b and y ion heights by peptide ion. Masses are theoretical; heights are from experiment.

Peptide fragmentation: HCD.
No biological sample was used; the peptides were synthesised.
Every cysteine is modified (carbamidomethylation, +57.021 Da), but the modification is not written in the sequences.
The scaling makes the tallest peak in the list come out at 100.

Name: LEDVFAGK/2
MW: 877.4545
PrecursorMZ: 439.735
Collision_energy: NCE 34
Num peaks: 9
147.113 17 y1+
204.134 76 y2+
243.134 39 b2+
275.171 100 y3+
358.161 22 b3+
422.240 84 y4+
521.308 29 y5+
636.335 82 y6+
765.378 48 y7+

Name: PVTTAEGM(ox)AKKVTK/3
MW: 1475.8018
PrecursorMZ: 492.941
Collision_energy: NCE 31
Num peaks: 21
147.113 9 y1+
197.128 33 b2+
248.160 9 y2+
298.176 7 b3+
347.229 3 y3+
439.760 7 y8++
475.324 3 y4+
504.281 3 y9++
539.800 15 y10++
590.324 18 y11++
603.419 2 y5+
615.332 2 b12++
640.848 100 y12++
656.325 1 b7+
665.855 2 b13++
674.456 4 y6+
690.382 27 y13++
878.513 6 y8+
1007.555 3 y9+
1078.593 2 y10+
1179.640 1 y11+

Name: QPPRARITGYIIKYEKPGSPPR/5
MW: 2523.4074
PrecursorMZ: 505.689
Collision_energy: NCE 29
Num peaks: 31
175.119 16 y1+
185.116 5 y3++
226.119 5 b2+
272.172 13 y2+
305.669 37 y6++
344.182 5 y9+++
369.224 29 y3+
369.716 11 y7++
386.880 13 y10+++
424.575 8 y11+++
434.238 5 y8++
456.257 16 y4+
479.272 5 b4+
489.286 13 b9++
513.278 29 y5+
515.769 66 y9++
553.323 5 b14+++
570.817 79 b10++
579.817 87 y10++
596.337 8 b15+++
610.331 66 y6+
627.359 100 b11++
636.359 24 y11++
639.035 24 b16+++
683.901 45 b12++
692.901 3 y12++
719.404 5 b19+++
738.426 8 y7+
747.949 8 b13++
867.468 5 y8+
894.002 5 b15++

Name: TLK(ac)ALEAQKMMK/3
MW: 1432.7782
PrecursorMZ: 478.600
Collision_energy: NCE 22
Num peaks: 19
147.113 3 y1+
215.139 12 b2+
278.153 1 y2+
368.696 3 y6++
385.245 3 b3+
409.194 1 y3+
433.217 2 y7++
456.282 2 b4+
489.759 4 y8++
525.278 22 y9++
537.289 1 y4+
578.823 2 b10++
610.331 100 y10++
665.347 1 y5+
666.873 10 y11++
698.408 1 b6+
736.384 2 y6+
865.427 1 y7+
978.511 2 y8+

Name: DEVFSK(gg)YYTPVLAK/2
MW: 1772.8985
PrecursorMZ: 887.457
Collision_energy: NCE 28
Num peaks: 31
147.113 13 y1+
218.150 27 y2+
245.077 90 b2+
331.234 26 y3+
344.145 84 b3+
430.302 2 y4+
491.214 16 b4+
527.355 72 y5+
578.246 8 b5+
598.837 17 y9++
628.403 42 y6+
642.353 28 y10++
672.809 1 b10++
715.888 59 y11++
722.343 2 b11++
765.422 22 y12++
791.466 59 y7+
814.404 1 b13++
820.384 10 b6+
829.943 3 y13++
954.529 100 y8+
983.447 8 b7+
1146.510 6 b8+
1196.667 31 y9+
1247.558 9 b9+
1283.699 62 y10+
1430.768 34 y11+
1443.679 5 b11+
1529.836 2 y12+
1556.763 4 b12+
1627.800 1 b13+

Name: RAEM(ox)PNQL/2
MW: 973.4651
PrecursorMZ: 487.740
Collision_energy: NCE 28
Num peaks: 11
132.102 6 y1+
228.146 2 b2+
252.615 8 b4++
260.160 6 y2+
357.188 12 b3+
358.163 22 b6++
422.193 40 b7++
504.223 100 b4+
601.276 3 b5+
715.319 28 b6+
843.378 16 b7+

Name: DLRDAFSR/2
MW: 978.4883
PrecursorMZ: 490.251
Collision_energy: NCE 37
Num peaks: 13
175.119 16 y1+
229.118 3 b2+
262.151 3 y2+
376.196 4 y6++
385.219 6 b3+
409.219 5 y3+
432.738 100 y7++
480.257 20 y4+
500.246 7 b4+
571.283 7 b5+
595.283 24 y5+
718.352 7 b6+
805.384 3 b7+

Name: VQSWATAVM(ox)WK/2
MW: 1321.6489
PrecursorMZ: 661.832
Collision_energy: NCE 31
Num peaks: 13
147.113 26 y1+
228.134 100 b2+
315.166 41 b3+
333.192 22 y2+
480.228 38 y3+
579.296 25 y4+
612.298 4 y10++
650.333 25 y5+
751.381 61 y6+
822.418 92 y7+
990.471 4 b9+
1008.497 36 y8+
1095.529 84 y9+

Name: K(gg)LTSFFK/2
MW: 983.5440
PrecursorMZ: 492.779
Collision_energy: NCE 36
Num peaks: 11
147.113 44 y1+
294.181 55 y2+
356.229 7 b2+
441.250 18 y3+
457.277 5 b3+
528.282 26 y4+
544.309 3 b4+
629.329 100 y5+
691.377 5 b5+
742.413 50 y6+
838.446 1 b6+

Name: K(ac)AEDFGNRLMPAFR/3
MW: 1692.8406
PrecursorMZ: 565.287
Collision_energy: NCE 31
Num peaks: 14
175.119 6 y1+
242.150 11 b2+
245.642 2 y4++
371.193 4 b3+
480.730 3 b8++
486.219 3 b4+
490.277 11 y4+
531.287 9 y9++
604.821 54 y10++
621.318 4 y5+
662.335 31 y11++
726.856 100 y12++
734.402 4 y6+
762.375 96 y13++

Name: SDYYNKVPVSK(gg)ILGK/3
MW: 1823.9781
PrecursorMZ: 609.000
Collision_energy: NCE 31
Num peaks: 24
147.113 5 y1+
203.066 25 b2+
204.134 24 y2+
317.218 12 y3+
366.130 18 b3+
380.240 4 y6++
430.302 9 y4+
478.300 43 y8++
484.230 4 b8++
529.193 4 b4+
591.882 4 y10++
643.236 7 b5+
648.904 12 y11++
672.440 5 y5+
730.435 17 y12++
759.472 57 y6+
771.331 12 b6+
811.967 18 y13++
858.541 17 y7+
869.480 3 y14++
870.399 36 b7+
955.594 100 y8+
1054.662 11 y9+
1182.757 2 y10+